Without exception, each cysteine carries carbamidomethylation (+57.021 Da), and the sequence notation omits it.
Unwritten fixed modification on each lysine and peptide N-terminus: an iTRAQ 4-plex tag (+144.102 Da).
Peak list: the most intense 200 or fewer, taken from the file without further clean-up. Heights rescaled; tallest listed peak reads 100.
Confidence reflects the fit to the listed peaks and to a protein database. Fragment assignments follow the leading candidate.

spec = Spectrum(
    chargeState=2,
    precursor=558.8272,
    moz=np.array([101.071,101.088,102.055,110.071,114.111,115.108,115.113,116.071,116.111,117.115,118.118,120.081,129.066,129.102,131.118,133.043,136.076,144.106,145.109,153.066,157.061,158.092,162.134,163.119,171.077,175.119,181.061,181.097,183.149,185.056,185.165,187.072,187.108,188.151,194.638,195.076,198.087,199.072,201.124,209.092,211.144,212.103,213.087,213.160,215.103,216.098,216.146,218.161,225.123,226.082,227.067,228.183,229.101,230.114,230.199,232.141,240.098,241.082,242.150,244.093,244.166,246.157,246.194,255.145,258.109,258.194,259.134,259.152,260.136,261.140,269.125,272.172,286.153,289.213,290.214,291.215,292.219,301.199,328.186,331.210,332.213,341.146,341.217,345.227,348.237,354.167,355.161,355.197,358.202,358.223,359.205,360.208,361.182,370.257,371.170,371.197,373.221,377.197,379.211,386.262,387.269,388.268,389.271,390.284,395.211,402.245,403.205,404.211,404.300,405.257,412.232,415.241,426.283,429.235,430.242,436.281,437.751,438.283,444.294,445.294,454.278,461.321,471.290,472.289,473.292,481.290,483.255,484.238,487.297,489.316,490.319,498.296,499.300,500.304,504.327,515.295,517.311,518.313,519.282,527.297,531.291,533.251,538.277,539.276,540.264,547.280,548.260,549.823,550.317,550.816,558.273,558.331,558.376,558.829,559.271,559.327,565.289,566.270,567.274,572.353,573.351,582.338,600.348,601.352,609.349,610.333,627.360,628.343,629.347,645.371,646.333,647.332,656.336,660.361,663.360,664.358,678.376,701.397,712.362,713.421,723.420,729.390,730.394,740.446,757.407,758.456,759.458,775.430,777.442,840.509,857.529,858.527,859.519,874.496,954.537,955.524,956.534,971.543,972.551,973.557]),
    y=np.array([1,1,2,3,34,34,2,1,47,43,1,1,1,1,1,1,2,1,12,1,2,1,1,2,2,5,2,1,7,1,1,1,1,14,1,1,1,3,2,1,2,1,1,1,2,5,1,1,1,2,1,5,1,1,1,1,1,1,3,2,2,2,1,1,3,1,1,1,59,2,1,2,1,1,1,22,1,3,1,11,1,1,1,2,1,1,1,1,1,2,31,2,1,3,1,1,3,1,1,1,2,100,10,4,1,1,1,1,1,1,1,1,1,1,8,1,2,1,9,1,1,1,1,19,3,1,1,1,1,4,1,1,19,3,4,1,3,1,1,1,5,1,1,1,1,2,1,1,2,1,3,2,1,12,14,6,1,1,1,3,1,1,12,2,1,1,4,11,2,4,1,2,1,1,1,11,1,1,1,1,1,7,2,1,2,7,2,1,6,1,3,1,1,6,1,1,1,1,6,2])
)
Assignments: y1 (291.22), y2 (388.27), y3 (517.31), y4 (645.37), y5 (758.46), y6 (857.53), b1 (260.14), b2 (359.21), b3 (472.29), b4 (600.35), b5 (729.39), y2-H2O (370.26), y3-H2O (499.30), y4-H2O (627.36), y4-NH3 (628.34), y5-H2O (740.45), b3-H2O (454.28), b4-H2O (582.34), b5-NH3 (712.36), a1 (232.14), a2 (331.21), a3 (444.29), a4 (572.35), a5 (701.40), prec-H2O²⁺ (549.82), prec-NH3²⁺ (550.32), prec²⁺ (558.83), internal VL-CO (185.17), internal VL (213.16), internal QE-CO (230.11), internal QE-H2O (240.10), internal LQ (242.15), internal QE (258.11), internal VLQ (341.22), internal QEP (355.16), immonium Q (101.07), immonium E (102.06), cleaved tag (145.11), reporter ion (114.11), reporter ion (115.11), reporter ion (115.11), reporter ion (116.11), reporter ion (117.12), reporter ion iso1 (118.12), b1 iso1 (261.14), y1 iso1 (292.22), a2 iso1 (332.21), b2 iso1 (360.21), y2 iso1 (389.27), a3 iso1 (445.29), b3 iso1 (473.29), y3-H2O iso1 (500.30), y3 iso1 (518.31), prec-NH3²⁺ iso1 (550.82), prec²⁺ iso1 (559.33), a4 iso1 (573.35), b4 iso1 (601.35), y4-NH3 iso1 (629.35), b5 iso1 (730.39), y5 iso1 (759.46), y6 iso1 (858.53)
Sequence: DVLQEPK (confidence 0.99)
Molecular formula: C44[13C]6H85N11[15N]2O15; Error: -2.8 ppm; Intensity explained: 71%; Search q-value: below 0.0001; Source protein: Neprilysin (Mme, Q61391); Protein positions: 120-126; Organism: Mus musculus; Observed mass: 1115.640 Da; Order not shown by the fragments: none

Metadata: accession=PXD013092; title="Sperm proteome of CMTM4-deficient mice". Species of origin: Mus musculus. The sample: material: sperm; itraq mix: Cmtm4 knockout and wild type. Proteolysis: trypsin. Measured on Q Exactive.